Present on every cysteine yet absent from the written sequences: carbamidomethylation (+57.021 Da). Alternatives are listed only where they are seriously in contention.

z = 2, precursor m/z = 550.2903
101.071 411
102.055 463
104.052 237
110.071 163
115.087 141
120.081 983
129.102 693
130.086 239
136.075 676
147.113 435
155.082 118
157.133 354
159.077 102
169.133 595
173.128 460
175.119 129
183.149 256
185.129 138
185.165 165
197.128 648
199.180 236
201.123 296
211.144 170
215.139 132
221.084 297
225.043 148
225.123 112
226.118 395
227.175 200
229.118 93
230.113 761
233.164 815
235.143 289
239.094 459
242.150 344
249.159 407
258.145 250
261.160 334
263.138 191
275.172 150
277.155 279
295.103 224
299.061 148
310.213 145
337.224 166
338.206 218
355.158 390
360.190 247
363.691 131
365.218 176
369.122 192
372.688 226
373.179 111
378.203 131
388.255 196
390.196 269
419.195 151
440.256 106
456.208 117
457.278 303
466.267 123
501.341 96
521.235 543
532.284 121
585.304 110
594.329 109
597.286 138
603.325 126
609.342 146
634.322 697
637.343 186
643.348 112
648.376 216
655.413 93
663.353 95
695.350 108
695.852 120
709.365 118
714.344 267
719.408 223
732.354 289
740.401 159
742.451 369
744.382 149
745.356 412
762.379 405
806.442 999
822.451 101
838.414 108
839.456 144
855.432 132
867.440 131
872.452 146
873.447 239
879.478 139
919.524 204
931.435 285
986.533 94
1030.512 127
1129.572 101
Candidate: [-17.0265]-QLIQLMNEK
Confidence: 0.90
Modifications: cyclisation to pyroglutamate on the N-terminus; Formula: C48H82N12O15S; Calculated mass: 1098.5743 Da; Precursor mass error: -7.5 ppm; Intensity explained: 25%; Source protein: Helix-turn-helix domain-containing protein (GKD58_09290, A0A6I2NAW0); Protein positions: 103-111; Taxon: Parabacteroides distasonis; Neutral mass: 1098.566 Da
Ions assigned: imm Q 101.071, imm E 102.055, imm M 104.052, y1-H2O 129.102, y1-NH3 130.086, y1 147.113, a2 197.128, b2 225.123, y2-H2O 258.145, a3 310.213, b3 338.206, y6-H2O^2+ 372.688, y3 390.196, b4 466.267, y4 521.235, y5 634.322, y6-NH3 745.356, y6 762.379
Looks chimeric with: LYTPQEISAM[+15.9949]ILQK [z=3] - y2 275.172, b2 277.155, b3 378.203, y3 388.255, y4 501.341, y5 648.376, y6 719.408, b6 732.354, y7 806.442, y8 919.524

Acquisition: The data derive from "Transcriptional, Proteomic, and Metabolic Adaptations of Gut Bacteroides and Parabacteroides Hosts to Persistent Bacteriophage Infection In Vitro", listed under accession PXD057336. enzyme=trypsin. Fragment spectra were generated by HCD and measured on Orbitrap Exploris 480.